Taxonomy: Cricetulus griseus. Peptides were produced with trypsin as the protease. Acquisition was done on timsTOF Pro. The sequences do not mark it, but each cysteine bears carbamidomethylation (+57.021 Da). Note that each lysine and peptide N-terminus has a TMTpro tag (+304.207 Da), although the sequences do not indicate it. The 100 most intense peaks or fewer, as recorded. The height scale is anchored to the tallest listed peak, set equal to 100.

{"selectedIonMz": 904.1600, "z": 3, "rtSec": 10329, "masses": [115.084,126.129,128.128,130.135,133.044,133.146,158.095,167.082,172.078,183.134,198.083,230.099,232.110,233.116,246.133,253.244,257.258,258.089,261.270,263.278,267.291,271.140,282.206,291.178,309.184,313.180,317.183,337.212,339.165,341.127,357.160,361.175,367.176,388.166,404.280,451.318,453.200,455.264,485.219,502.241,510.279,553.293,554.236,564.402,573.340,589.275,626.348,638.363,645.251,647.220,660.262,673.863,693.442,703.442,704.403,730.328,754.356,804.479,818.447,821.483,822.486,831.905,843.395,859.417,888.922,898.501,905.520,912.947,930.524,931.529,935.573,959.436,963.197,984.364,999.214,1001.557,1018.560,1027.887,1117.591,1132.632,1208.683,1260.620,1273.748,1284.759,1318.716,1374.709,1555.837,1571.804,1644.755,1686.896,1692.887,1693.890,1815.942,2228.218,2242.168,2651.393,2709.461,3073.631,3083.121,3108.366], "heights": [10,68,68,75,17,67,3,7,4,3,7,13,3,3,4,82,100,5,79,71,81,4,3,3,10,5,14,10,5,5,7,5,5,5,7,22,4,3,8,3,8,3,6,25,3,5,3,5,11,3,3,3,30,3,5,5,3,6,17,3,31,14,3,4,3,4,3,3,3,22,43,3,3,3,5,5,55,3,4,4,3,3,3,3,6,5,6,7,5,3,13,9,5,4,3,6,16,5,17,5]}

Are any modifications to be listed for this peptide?
No, none to report.

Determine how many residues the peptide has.
Residue count: 17.

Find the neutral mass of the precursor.
The calculation (m/z − 1.00728) × 3 returns 2709.458 Da.

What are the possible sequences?
VWNNLSPCVQCILEELK
How sure: 0.99
Competing matches: n/a

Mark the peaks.
tag reporter (126.13), tag reporter (128.13), tag reporter (130.14), C(cam) immonium (133.04), tag reporter (133.15), int(PCV) (357.16), int(CVQ) (388.17), b1 (404.28), y1 (451.32), int(PCVQ) (485.22), y2 (564.40), y3 (693.44), b3 (704.40), y4-H2O (804.48), b4 (818.45), y4 (822.49), b5 (931.53), y5 (935.57), b6 (1018.56), y7 (1208.68), b9 (1374.71), y11 (1692.89), y11 isotope (1693.89)

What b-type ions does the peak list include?
b1, b3, b4, b5, b6 and b9.

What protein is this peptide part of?
LAS1-like (S. cerevisiae) (A0A8C2N2S0), residues 280 to 296 (not unique: other genes encoding it, 2).

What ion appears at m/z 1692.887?
The annotation at m/z 1692.887 is y11, which stands for the last 11 residues (PCVQCILEELK), charge 1+.

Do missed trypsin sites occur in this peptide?
There are none.